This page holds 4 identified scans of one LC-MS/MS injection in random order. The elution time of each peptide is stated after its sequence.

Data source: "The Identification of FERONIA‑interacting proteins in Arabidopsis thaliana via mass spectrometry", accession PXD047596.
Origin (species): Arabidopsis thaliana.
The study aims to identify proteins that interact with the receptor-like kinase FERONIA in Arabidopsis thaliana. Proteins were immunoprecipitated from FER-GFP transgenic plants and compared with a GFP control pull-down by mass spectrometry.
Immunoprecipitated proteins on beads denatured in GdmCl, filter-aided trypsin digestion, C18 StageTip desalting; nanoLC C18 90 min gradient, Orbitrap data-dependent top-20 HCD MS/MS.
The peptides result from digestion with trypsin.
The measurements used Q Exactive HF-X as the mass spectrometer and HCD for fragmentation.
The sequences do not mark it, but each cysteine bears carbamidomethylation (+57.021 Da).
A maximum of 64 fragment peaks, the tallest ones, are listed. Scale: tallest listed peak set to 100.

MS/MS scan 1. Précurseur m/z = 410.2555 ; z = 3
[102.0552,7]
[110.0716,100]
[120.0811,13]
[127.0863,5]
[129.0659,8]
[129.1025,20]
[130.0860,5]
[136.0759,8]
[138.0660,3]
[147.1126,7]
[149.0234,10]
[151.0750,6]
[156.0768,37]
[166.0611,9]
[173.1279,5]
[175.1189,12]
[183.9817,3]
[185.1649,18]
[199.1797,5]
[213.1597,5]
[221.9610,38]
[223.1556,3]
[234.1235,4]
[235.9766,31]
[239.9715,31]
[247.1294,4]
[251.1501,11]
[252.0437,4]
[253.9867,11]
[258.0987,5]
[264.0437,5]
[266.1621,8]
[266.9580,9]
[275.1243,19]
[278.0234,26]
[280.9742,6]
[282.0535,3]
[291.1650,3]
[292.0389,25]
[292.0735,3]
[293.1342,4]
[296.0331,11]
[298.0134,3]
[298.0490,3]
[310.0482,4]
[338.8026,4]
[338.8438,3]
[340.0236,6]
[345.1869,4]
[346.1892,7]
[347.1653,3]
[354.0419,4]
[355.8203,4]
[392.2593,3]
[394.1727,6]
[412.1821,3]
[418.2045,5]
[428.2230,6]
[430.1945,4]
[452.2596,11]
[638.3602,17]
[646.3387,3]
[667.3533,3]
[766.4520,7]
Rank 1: VIIHKPIHGSK, near certain
Interpreted peaks: immonium H 110.07, y1-H2O 129.10, y1-NH3 130.09, y1 147.11, a2 185.16, b2 213.16, y3 291.17, b7-H2O++ 392.26, y4 428.22, y8++ 452.26, y6 638.36, y7 766.45
RT (min): 11.9

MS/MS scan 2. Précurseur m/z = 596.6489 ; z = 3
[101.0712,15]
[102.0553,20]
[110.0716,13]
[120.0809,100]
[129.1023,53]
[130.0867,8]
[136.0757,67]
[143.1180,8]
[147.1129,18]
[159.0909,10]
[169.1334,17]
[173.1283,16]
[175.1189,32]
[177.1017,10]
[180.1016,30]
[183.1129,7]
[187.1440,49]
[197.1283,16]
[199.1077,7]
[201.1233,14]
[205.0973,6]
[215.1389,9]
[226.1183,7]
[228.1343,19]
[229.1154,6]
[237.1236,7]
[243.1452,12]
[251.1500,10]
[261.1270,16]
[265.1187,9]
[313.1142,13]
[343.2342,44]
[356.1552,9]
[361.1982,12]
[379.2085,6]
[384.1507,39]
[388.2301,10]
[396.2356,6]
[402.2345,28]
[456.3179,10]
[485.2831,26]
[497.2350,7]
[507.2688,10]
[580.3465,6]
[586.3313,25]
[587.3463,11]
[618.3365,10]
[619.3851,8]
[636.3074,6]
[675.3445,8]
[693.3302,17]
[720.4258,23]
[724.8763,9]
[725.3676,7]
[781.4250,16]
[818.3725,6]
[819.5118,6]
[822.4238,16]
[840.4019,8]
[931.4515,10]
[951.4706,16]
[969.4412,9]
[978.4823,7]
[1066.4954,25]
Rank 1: HLQQEGFEVTYLPVK, near certain
Interpreted peaks: immonium Q 101.07, immonium E 102.06, immonium H 110.07, immonium F 120.08, y1-H2O 129.10, y1-NH3 130.09, immonium Y 136.08, y1 147.11, b2 251.15, y3 343.23, b3-H2O 361.20, b3 379.21, y4 456.32, b4 507.27, y5 619.39, b5 636.31, b6 693.33, y6 720.43, b7 840.40, b8 969.44
RT (min): 65.5

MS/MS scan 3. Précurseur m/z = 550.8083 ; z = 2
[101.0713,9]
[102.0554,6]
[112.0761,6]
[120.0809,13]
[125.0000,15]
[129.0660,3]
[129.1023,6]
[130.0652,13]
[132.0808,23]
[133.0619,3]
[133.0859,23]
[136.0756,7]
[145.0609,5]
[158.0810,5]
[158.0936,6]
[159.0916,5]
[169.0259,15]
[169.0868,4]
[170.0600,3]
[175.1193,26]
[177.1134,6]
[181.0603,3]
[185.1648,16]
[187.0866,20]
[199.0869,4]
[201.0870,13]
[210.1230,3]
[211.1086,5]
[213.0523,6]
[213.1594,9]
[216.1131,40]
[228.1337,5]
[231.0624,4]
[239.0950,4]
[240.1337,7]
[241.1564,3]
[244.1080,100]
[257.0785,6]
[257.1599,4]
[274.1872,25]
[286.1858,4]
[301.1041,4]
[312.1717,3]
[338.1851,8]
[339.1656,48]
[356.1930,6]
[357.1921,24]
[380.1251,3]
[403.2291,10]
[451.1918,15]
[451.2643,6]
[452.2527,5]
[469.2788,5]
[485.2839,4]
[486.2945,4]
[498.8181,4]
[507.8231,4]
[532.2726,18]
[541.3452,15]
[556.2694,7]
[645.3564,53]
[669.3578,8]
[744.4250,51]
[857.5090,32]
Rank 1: GWLVIEEVR, near certain
Interpreted peaks: immonium E 102.06, y1-NH3 158.09, immonium W 159.09, y1 175.12, int(LV-CO) 185.16, int(LV) 213.16, a2 216.11, b2 244.11, y2-NH3 257.16, y2 274.19, b3 357.19, y3 403.23, y4 532.27, y5 645.36, y6 744.43, y7 857.51
RT (min): 71.5

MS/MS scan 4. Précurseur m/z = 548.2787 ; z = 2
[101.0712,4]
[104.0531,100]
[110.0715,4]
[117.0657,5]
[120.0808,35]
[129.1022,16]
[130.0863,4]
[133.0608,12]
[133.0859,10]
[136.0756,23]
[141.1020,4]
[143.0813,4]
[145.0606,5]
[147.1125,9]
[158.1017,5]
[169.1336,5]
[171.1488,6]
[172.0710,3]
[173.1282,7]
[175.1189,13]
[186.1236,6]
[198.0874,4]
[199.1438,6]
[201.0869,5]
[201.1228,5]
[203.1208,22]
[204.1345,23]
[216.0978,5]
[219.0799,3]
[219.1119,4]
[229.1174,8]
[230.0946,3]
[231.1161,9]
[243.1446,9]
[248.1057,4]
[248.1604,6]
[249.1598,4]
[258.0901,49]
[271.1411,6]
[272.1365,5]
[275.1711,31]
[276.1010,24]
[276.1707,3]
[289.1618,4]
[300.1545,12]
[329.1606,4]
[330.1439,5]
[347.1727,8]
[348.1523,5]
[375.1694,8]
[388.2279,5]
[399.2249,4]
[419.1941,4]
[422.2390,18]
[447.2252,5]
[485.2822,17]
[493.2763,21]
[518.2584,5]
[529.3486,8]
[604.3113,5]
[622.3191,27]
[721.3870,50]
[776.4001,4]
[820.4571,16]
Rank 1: GSMVVEAFAGK, near certain
Interpreted peaks: immonium M 104.05, a2 117.07, immonium F 120.08, y1-H2O 129.10, y1-NH3 130.09, b2 145.06, y1 147.11, int(VV-CO) 171.15, y2-H2O 186.12, int(VV) 199.14, int(EA) 201.09, int(VE-CO) 201.12, int(MV-CO) 203.12, y2 204.13, int(SM) 219.08, int(AF) 219.11, int(VE) 229.12, int(MV) 231.12, a3 248.11, b3-H2O 258.09, y3 275.17, b3 276.10, int(VEA) 300.15, int(EAF-H2O) 330.14, a4 347.17, int(EAF) 348.15, b4 375.17, int(VVEA) 399.22, int(EAFA) 419.19, y4 422.24, int(VEAF) 447.23, y5 493.28, y6-H2O 604.31, y6 622.32, y7 721.39, y8 820.46
RT (min): 53.8